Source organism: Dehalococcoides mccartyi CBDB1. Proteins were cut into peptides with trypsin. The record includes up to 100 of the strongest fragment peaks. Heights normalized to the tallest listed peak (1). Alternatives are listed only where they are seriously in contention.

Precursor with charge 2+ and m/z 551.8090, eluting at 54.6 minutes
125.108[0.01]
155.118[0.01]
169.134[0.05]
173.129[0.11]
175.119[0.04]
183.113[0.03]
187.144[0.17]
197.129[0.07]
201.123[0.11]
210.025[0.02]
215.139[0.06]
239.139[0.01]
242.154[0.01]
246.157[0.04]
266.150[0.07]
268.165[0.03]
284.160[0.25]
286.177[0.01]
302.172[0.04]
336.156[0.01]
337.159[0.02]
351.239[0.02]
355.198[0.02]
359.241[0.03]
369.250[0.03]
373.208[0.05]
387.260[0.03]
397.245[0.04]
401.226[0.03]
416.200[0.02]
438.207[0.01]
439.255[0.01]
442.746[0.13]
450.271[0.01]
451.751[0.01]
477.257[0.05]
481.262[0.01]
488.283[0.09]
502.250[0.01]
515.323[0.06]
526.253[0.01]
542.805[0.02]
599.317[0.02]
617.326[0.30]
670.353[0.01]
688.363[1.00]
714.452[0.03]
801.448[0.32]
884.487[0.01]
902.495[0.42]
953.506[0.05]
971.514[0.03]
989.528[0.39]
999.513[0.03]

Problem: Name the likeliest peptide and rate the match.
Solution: ISTIAEELAR (prob. 99%)

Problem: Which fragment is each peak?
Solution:
  173.13 a2
  175.12 y1
  183.11 b2-H2O
  187.14 internal TI-CO
  197.13 internal TI-H2O
  201.12 b2
  215.14 internal TI
  246.16 y2
  268.17 internal TIA-H2O
  284.16 b3-H2O
  286.18 internal TIA
  302.17 b3
  359.24 y3
  373.21 internal STIA
  397.25 b4-H2O
  401.23 y7++
  442.75 y8-H2O++
  451.75 y8++
  488.28 y4
  542.81 precursor-H2O++
  599.32 y5-H2O
  617.33 y5
  670.35 y6-H2O
  688.36 y6
  801.45 y7
  884.49 y8-H2O
  902.50 y8
  971.51 y9-H2O
  989.53 y9